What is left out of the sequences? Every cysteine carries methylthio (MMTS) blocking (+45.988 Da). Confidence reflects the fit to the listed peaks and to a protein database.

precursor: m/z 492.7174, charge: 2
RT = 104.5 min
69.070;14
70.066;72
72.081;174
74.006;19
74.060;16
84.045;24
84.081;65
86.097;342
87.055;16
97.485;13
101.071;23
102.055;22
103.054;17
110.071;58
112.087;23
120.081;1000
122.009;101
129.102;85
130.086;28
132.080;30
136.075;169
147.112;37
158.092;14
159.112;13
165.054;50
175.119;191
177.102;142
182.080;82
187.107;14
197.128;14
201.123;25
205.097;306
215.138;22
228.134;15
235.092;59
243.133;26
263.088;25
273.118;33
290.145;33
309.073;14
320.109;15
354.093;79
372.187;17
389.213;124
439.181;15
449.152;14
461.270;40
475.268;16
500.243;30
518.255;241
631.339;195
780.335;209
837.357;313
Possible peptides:
#1 FGCLEVDR 0.99
Molecular formula: C41H65N11O13S2
Calculated monoisotopic mass: 983.4205 Da
Error: -0.2 ppm
Cleavages seen: 7 of 7
From protein: UDP-N-acetylglucosamine pyrophosphorylase (QRI1, P43123)
Organism: Saccharomyces cerevisiae
Precursor neutral mass: 983.420 Da
Order not fixed by the main ion series: none
Fragment annotation:
y1: 175.119
y2: 290.145
y3: 389.213
y4: 518.255
y5: 631.339
y6: 780.335
y7: 837.357
b2: 205.097
b3: 354.093
y1-NH3: 158.092
y2-NH3: 273.118
y3-NH3: 372.187
y4-H2O: 500.243
a2: 177.102
internal-LE-CO: 215.138
internal-CL-CO: 235.092
internal-LE: 243.133
internal-CL: 263.088
internal-GCL: 320.109
internal-GCLE: 449.152
immonium V: 72.081
immonium E-H2O: 84.045
immonium L/I: 86.097
immonium E: 102.055
immonium R-NH3: 112.087
immonium F: 120.081

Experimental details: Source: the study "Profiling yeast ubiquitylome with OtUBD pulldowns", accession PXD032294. The sample derives from Saccharomyces cerevisiae. Conditions of this sample: material: whole cell lysate, affinity pulldown eluate; medium: YPD; time: mid-exponential phase. The sample was digested using trypsin. Instrument used: Q Exactive.